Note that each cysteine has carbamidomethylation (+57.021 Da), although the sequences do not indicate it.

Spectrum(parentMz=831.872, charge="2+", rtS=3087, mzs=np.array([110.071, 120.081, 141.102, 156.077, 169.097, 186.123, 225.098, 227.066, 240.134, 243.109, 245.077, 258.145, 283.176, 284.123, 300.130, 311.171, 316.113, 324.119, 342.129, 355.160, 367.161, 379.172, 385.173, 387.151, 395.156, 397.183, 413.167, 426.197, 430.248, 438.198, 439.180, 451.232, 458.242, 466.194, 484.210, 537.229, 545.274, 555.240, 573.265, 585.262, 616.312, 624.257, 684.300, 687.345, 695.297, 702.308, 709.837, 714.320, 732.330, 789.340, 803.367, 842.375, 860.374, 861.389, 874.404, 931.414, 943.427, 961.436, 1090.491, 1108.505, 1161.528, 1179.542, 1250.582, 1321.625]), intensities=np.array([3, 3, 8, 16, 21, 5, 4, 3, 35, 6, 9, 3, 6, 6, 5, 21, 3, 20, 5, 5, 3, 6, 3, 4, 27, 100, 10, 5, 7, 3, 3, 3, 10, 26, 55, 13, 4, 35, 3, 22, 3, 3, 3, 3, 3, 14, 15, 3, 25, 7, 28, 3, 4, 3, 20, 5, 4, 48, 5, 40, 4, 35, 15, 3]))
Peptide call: EDPAAAFSAAFTSPGSH
Estimated confidence: very high
Not ruled out: -
Mods: none
Molecular formula: C73H103N19O26
Calculated mass: 1661.7322 Da
Matched intensity: 82%
Protein match: Vasculin-like protein 1 (GPBP1L1, Q9HC44)
Protein's organism: Homo sapiens
Residues the ladder does not order: E1-D2, T12-S13
Ion assignments:
156.077,y1
243.109,y2
300.130,y3
397.183,y4
585.262,y6
732.330,y7
803.367,y8
874.404,y9
961.436,y10
1108.505,y11
1250.582,y13
1321.625,y14
709.837,y15(2+)
245.077,b2
342.129,b3
413.167,b4
555.240,b6
702.308,b7
789.340,b8
860.374,b9
931.414,b10
225.098,y2-H2O
379.172,y4-H2O
714.320,y7-H2O
943.427,y10-H2O
1090.491,y11-H2O
227.066,b2-H2O
324.119,b3-H2O
395.156,b4-H2O
466.194,b5-H2O
537.229,b6-H2O
684.300,b7-H2O
842.375,b9-H2O
1161.528,b12-H2O
385.173,a4
141.102,internal PA-CO
169.097,internal PA
240.134,internal PAA
284.123,internal DPA
311.171,internal PAAA
355.160,internal DPAA
458.242,internal PAAAF
545.274,internal PAAAFS
110.071,H immonium
120.081,F immonium

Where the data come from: The sample originates from Homo sapiens. Precursors were fragmented using HCD.